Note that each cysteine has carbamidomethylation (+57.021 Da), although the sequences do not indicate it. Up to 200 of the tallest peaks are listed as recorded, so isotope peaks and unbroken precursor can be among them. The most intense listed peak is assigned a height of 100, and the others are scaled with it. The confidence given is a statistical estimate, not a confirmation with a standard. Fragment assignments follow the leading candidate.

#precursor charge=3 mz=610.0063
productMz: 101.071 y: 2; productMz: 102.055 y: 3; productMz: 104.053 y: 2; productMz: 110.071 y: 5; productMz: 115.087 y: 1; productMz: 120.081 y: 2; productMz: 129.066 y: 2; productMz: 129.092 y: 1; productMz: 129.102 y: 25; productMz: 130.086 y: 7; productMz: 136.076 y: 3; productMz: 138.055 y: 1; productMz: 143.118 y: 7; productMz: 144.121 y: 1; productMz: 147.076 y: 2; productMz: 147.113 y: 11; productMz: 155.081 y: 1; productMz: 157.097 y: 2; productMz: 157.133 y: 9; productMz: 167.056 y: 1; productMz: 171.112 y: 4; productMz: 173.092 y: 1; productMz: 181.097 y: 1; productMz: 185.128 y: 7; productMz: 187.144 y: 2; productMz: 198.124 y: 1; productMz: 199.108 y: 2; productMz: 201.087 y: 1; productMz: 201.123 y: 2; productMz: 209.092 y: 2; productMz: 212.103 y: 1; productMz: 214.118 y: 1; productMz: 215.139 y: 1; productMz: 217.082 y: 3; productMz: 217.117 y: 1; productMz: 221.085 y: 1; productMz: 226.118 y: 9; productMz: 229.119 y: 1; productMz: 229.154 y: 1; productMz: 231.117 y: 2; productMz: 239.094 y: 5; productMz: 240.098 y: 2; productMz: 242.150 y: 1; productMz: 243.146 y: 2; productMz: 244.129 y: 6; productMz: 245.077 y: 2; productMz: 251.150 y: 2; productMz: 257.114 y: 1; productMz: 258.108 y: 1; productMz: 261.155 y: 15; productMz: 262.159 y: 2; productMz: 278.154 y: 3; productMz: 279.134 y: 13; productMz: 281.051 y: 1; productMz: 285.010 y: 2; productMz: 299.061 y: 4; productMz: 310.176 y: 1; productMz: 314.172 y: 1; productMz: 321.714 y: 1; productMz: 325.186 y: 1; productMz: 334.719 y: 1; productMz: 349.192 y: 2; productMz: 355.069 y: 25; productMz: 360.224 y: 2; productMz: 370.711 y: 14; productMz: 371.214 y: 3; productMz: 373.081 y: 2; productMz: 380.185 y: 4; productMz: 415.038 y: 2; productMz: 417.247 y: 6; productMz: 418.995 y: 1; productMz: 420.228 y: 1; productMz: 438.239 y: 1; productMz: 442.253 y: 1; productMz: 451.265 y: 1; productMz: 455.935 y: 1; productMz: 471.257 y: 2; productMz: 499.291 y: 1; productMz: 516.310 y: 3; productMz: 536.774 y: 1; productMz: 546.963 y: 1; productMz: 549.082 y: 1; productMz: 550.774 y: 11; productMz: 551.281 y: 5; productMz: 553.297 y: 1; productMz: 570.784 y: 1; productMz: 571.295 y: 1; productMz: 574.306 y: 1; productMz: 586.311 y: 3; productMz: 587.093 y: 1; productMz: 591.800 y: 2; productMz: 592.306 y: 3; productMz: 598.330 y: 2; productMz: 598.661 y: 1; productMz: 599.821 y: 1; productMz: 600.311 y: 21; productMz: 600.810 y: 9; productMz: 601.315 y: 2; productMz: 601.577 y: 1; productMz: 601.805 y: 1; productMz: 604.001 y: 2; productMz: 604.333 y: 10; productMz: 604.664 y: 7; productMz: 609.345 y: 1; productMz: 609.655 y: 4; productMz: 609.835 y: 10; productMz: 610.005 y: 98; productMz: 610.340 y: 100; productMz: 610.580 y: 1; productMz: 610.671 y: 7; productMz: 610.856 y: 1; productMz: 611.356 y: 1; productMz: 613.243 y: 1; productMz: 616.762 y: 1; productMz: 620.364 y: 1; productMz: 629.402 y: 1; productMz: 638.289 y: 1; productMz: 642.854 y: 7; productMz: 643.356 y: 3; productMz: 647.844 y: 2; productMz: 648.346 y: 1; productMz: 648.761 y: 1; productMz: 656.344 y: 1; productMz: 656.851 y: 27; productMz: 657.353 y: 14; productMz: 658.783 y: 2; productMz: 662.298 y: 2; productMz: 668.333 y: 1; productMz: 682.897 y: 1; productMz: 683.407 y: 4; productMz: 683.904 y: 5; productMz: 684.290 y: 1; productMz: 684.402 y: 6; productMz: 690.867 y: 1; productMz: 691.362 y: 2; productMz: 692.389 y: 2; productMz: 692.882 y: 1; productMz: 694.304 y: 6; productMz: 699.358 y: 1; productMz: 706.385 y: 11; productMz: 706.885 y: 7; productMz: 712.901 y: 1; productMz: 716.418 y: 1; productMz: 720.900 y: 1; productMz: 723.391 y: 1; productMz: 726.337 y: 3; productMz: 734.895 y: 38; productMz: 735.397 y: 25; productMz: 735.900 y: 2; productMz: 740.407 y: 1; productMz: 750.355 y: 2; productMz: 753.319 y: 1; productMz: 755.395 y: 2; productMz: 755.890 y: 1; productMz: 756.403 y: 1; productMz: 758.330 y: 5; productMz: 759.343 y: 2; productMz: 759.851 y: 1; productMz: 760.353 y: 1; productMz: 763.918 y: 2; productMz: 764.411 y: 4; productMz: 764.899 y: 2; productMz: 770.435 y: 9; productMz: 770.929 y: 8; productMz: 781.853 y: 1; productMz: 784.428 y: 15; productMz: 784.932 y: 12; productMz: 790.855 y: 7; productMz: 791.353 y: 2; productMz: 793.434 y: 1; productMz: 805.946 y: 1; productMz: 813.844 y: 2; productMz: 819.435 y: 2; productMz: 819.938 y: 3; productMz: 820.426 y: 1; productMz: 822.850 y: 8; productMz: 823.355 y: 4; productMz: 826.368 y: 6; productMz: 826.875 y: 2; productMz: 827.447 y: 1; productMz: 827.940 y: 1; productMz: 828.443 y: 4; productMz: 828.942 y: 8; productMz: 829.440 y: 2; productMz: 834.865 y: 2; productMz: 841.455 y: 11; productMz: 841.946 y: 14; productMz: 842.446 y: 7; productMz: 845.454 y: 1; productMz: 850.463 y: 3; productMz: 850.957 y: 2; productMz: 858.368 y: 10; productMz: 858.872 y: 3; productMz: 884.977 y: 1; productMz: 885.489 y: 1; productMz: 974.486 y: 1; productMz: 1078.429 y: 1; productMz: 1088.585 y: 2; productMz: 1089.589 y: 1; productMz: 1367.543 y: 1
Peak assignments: 101.071 [immonium Q], 102.055 [immonium E], 129.102 [y1-H2O], 130.086 [y1-NH3], 147.113 [y1], 157.097 [int(VG)], 201.123 [int(ID-CO)], 214.118 [int(VN)], 217.082 [int(SE)], 229.119 [int(ID)], 243.146 [y2-H2O], 244.129 [y2-NH3], 261.155 [y2], 262.159 [y2 iso1], 360.224 [y3], 370.711 [b6 2+], 371.214 [b6 2+ iso1], 417.247 [y4], 499.291 [y5-NH3], 516.310 [y5], 550.774 [b10 2+], 551.281 [b10 2+ iso1], 591.800 [b11-NH3 2+], 600.311 [b11 2+], 600.810 [b11 2+ iso1], 601.315 [b11 2+ iso2], 604.001 [precursor-H2O 3+], 604.333 [precursor-NH3 3+], 604.664 [precursor-NH3 3+ iso1], 610.005 [precursor 3+], 610.340 [precursor 3+ iso1], 610.671 [precursor 3+ iso2], 629.402 [y6], 647.844 [b12-H2O 2+], 648.346 [b12-H2O 2+ iso1], 656.851 [b12 2+], 657.353 [b12 2+ iso1], 706.385 [b13 2+], 706.885 [b13 2+ iso1], 723.391 [b6-NH3], 734.895 [b14 2+], 735.397 [b14 2+ iso1], 735.900 [b14 2+ iso2], 763.918 [y15-NH3 2+], 784.428 [b15 2+], 784.932 [b15 2+ iso1], 827.447 [b7], 841.455 [b16 2+], 1088.585 [y11], 1089.589 [y11 iso1]
First choice: RQARIDSGSEVIVGVNK 99%
Formula: C76H134N26O26; Theoretical neutral mass: 1826.9963 Da; Bonds covered: 9 of 16; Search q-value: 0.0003; Taxon: Homo sapiens; Neutral mass: 1826.997 Da; Order not fixed by the main ion series: R1-D6, G8-E10

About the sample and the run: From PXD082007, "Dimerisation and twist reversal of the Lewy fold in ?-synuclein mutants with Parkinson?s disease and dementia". Taxonomy: Homo sapiens. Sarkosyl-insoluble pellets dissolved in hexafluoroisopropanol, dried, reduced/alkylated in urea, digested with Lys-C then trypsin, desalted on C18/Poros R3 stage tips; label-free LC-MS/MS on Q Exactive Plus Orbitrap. The digesting enzyme was trypsin. The experiment used HCD for fragmentation.